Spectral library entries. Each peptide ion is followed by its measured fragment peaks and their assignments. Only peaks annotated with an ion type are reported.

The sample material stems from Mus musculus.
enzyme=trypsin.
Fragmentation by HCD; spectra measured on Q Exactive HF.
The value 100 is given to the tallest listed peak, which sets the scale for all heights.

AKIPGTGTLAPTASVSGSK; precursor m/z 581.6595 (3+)
129.10 38 y1-H2O
130.09 6 y1-NH3
147.11 9 y1
171.11 8 int. PT-CO
187.14 100 int. TL-CO
199.11 6 int. PT
200.14 13 b2
215.14 29 int. TL
313.22 9 b3
378.20 14 y4
417.22 38 y9 2+
477.27 6 y5
564.30 14 y6
635.33 22 y7
708.40 13 b8-H2O
726.41 16 b8
736.38 25 y8
815.42 12 y9-H2O
833.43 76 y9
839.50 13 b9
904.48 11 y10
910.54 11 b10
Probability: 99%

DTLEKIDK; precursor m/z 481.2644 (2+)
74.06 10 immonium T
84.08 51 immonium K-NH3
86.10 100 immonium L/I
88.04 13 a1
129.10 81 y1-H2O
130.09 36 y1-NH3
147.11 53 y1
187.14 24 int. TL-CO
189.09 94 a2
199.07 18 b2-H2O
215.14 16 int. TL
217.08 54 b2
243.13 13 int. LE
262.14 29 y2
312.16 23 b3-H2O
371.23 15 int. LEK
373.23 38 y6 2+
375.22 26 y3
423.75 32 y7 2+
472.26 34 prec-H2O 2+
472.76 20 prec-NH3 2+
484.31 13 int. LEKI
503.32 27 y4
614.35 21 y5-H2O
632.36 54 y5
700.39 9 b6
745.45 42 y6
Probability: 99%

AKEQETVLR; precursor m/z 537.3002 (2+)
84.08 51 immonium K-NH3
86.10 13 immonium L/I
112.09 8 immonium R-NH3
175.12 42 y1
200.14 50 b2
288.20 16 y2
311.17 15 b3-H2O
329.18 20 b3
488.32 20 y4
501.78 29 y8 2+
528.79 10 prec-NH3 2+
617.36 27 y5
745.42 58 y6
856.46 18 y7-H2O
857.44 11 y7-NH3
874.46 100 y7
Probability: 99%

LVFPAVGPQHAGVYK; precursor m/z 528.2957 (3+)
110.07 24 immonium H
120.08 89 immonium F
127.09 13 int. GP-CO
129.10 100 y1-H2O
130.09 21 y1-NH3
136.08 29 immonium Y
141.10 22 int. PA-CO
147.11 36 y1
155.08 15 int. GP
169.10 46 int. PA
185.16 96 a2
213.16 58 b2
217.13 16 int. FP-CO
245.13 12 int. FP
268.17 19 int. PAV
310.18 16 y2
316.17 15 int. FPA
325.19 12 int. PAVG
408.56 19 y12 3+
450.24 14 y8 2+
478.75 28 y9 2+
537.30 13 y5
563.80 11 y11 2+
612.33 36 y12 2+
674.36 19 y6
685.87 12 y13 2+
899.47 21 y8
956.50 56 y9
1055.57 19 y10
1126.59 16 y11
Probability: 99%